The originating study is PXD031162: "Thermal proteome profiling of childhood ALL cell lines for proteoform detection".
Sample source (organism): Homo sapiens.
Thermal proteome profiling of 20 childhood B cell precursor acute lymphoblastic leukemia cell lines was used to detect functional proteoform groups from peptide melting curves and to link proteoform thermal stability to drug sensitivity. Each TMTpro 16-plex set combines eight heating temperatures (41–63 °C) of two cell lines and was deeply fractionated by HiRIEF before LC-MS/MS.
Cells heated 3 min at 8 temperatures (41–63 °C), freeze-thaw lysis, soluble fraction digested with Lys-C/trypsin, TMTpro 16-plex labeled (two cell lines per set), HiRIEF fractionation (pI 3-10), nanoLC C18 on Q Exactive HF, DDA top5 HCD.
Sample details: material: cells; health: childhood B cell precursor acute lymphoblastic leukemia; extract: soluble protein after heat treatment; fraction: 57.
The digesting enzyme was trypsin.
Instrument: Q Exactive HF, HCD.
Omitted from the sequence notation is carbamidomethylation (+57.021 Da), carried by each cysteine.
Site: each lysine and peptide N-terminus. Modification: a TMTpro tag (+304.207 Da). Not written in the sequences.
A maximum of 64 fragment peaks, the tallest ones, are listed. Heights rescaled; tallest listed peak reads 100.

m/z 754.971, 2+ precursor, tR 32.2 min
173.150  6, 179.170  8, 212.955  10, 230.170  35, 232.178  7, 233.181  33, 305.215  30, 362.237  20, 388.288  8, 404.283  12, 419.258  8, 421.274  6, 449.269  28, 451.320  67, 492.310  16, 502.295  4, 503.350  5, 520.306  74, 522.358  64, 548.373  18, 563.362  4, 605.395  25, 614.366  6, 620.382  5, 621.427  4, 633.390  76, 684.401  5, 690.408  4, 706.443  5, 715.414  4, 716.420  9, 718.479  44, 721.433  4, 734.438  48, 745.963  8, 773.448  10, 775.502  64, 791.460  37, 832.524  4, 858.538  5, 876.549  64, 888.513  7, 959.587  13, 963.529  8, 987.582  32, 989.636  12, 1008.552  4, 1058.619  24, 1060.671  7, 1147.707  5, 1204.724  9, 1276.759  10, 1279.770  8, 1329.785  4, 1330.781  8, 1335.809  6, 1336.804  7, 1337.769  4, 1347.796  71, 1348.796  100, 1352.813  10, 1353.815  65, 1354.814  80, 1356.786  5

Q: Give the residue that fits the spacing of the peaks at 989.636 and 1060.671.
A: The two peaks differ by 71.035; this matches alanine (A), residue mass 71.037.

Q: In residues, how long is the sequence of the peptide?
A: The peptide has 10 residues.

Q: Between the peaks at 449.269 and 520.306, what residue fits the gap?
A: For a gap of 71.037, the match is alanine (A), with residue mass 71.037.

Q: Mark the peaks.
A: y_1 +K = 451.32, y_2 +A = 522.36, y_3 +V = 621.43, y_4 +P = 718.48, y_5 +G = 775.50, y_6 +T = 876.55, y_7 +I = 989.64, y_8 +A = 1060.67, y_9 +S = 1147.71, b_1 +G = 362.24, b_2 +S = 449.27, b_3 +A = 520.31, b_4 +I = 633.39, b_5 +T = 734.44, b_6 +G = 791.46, b_7 +P = 888.51, b_8 +V = 987.58, b_9 +A = 1058.62, y_6-H2O = 858.54, b_3-H2O = 502.30, b_6-H2O = 773.45, a_2 = 421.27, a_3 = 492.31, a_4 = 605.40, a_5 = 706.44, a_8 = 959.59, precursor-H2O²⁺ = 745.96, whole tag = 305.22

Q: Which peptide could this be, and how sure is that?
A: GSAITGPVAK
Reliability: 99%

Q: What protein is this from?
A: Large ribosomal subunit protein uL14 (RPL23, P62829), residues 114 to 123.